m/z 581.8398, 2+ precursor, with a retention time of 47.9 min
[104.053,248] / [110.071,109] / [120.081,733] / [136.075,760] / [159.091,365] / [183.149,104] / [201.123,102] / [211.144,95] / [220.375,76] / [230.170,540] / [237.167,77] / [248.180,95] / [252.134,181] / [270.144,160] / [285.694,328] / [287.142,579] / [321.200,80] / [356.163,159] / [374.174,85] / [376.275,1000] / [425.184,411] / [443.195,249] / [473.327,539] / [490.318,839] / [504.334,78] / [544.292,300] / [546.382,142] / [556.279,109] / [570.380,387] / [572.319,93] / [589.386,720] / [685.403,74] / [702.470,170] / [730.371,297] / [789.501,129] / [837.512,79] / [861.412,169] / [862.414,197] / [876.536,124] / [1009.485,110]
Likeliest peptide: (+42.01)-MISSLVNK(+229.16)
ID confidence: high
Chemical formula: C48[13C]4H92N11[15N]O15S
Monoisotopic mass: 1161.6630 Da
Precursor error: +1.7 ppm
Cleavages seen: 6 of 7
Protein match: Protein translocase subunit SecA (secA, A0A6P1ZP92)
Organism: Oceanidesulfovibrio marinus
Precursor neutral mass: 1161.665 Da
Stretches of unproven order: M1-I2
Fragment ions:
y(1): 376.28
y(2): 490.32
y(3): 589.39
b(2): 287.14
tag ion: 230.17
b(4)-H2O: 443.20
Imm-M: 104.05
y(4): 702.47
b(3)-H2O: 356.16
y(5): 789.50
y(6): 876.54
b(5)-H2O: 556.28
b(3): 374.17

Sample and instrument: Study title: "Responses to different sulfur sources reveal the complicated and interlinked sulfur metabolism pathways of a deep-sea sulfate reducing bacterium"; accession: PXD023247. Source organism: Oceanidesulfovibrio marinus. The peptides come from proteins digested with trypsin. The spectra come from Q Exactive Plus, and fragmentation was by HCD.